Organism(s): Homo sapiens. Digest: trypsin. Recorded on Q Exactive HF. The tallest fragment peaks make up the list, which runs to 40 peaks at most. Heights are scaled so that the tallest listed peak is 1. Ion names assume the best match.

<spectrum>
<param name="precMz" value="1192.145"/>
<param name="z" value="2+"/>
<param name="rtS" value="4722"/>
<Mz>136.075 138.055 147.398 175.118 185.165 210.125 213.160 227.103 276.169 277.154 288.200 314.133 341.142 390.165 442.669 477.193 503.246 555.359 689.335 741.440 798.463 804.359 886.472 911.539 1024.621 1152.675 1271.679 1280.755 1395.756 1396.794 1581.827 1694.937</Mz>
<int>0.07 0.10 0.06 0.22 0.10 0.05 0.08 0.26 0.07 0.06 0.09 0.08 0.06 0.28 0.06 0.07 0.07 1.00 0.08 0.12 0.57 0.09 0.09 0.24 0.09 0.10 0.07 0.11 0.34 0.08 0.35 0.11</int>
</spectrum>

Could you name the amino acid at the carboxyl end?
The residue is arginine (R).

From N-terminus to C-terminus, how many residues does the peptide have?
Residue count: 20.

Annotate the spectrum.
175.118 y(1); 288.200 y(2); 555.359 y(5); 741.440 y(6); 798.463 y(7); 911.539 y(8); 1024.621 y(9); 1152.675 y(10); 1280.755 y(11); 1395.756 y(12); 1581.827 y(13); 1694.937 y(14); 213.160 b(2); 185.165 a(2); 227.103 internal PE; 277.154 internal YL; 314.133 internal SPE; 390.165 internal PEY; 477.193 internal SPEY; 503.246 internal PEYL; 136.075 Imm-Y

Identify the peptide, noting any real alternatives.
VLSPEYLWDQQLLGWPAVLR
Probability: 99%
Alternatives: nothing close